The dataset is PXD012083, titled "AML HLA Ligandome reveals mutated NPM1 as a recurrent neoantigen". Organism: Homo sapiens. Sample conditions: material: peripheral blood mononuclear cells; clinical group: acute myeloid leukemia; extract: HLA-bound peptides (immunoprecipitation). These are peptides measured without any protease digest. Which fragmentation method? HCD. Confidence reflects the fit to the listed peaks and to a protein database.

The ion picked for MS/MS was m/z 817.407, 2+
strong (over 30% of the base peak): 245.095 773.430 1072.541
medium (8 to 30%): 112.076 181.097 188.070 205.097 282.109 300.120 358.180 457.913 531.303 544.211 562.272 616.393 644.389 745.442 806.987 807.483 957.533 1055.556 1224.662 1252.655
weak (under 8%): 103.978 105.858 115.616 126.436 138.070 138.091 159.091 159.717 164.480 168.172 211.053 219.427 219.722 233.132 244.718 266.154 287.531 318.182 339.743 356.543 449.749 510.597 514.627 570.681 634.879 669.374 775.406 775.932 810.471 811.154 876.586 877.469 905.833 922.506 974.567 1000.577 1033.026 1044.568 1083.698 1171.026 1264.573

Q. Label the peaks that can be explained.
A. y1+ 205.10, y2+ 318.18, y4+ 562.27, b4+ 531.30, b5+ 644.39, b6+ 773.43, b9+ 1072.54, a5+ 616.39, a6+ 745.44, internal PSD-H2O 282.11, internal PSD 300.12, internal PM[Oxidation]L 358.18, internal PSDPM[Oxidation] 544.21, imm W 159.09

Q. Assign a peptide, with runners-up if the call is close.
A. RVFQLEPSDPM[Oxidation]LW 98%

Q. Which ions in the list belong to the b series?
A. b4, b5, b6 and b9.